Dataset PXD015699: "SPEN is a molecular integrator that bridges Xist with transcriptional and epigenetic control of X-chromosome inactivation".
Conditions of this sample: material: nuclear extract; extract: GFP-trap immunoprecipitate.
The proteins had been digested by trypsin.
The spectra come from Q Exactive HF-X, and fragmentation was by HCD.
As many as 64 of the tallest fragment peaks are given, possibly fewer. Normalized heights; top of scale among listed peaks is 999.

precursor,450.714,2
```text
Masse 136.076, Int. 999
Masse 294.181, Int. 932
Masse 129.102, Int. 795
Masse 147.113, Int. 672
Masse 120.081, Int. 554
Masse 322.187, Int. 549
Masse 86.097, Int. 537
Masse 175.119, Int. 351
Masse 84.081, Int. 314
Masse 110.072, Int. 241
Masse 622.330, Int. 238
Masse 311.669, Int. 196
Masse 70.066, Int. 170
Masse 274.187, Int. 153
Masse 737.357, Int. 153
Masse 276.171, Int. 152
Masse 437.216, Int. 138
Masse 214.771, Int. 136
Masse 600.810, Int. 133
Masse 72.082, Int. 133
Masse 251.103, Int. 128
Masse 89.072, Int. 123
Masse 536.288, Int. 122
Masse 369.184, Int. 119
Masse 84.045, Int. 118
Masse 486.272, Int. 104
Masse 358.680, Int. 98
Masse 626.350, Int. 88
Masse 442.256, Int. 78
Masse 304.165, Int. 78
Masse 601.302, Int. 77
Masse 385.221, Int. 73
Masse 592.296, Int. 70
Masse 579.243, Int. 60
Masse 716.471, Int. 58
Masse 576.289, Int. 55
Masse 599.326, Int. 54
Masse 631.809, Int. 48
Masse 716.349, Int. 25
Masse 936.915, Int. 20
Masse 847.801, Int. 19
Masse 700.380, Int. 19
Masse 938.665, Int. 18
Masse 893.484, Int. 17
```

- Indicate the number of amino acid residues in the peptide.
  Residues: 7.

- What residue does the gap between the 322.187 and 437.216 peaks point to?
  The peaks are 115.029 apart, matching aspartate (D) with residue mass 115.027.

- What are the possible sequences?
  YDGKDFR, probability 98%

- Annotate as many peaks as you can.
  175.119: y1; 322.187: y2; 437.216: y3; 622.330: y5; 311.669: y5^2; 737.357: y6; 369.184: y6^2; 579.243: b5; 251.103: a2; 84.081: immonium K-NH3; 120.081: immonium F; 136.076: immonium Y

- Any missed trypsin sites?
  Number missed: 1, directly after K4.

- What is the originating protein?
  Exosome RNA helicase MTR4 (Mtrex, Q9CZU3), residues 502 to 508 (not unique: other genes encoding it, 1).

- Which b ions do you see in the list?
  b5.

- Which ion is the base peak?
  The ion immonium Y gives the peak at m/z 136.076; it corresponds to the immonium ion of tyrosine.